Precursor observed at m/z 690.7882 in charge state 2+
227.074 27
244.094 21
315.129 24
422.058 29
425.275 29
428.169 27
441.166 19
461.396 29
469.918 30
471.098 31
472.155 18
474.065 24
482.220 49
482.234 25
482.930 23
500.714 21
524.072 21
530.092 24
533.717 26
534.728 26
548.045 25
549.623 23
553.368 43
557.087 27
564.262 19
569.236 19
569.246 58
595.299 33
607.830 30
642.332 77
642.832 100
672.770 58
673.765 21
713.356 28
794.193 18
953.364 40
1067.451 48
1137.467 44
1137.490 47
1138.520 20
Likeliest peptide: NEALY(+79.97)DIC(+57.02)FR (almost certain, 99%)
Calculated mass: 1379.5581 Da; Cleavages seen: 5 of 9; Precursor neutral mass: 1379.562 Da; Termini: one end was not made by the enzyme; Residues whose order the peaks leave open: N1-E2, Y5-D6, C8-R10
Fragment annotation: y8++ at 569.25, y3 at 482.22, y8 at 1137.49, y6 at 953.36, y4 at 595.30, y7++ at 533.72, b3 at 315.13, b2 at 244.09

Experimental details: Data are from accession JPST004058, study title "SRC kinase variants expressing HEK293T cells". This one is from Homo sapiens. Conditions of this sample: strain: HEK293T; material: cell lysate; extract: TiO2 phosphopeptide enrichment. Digest: trypsin.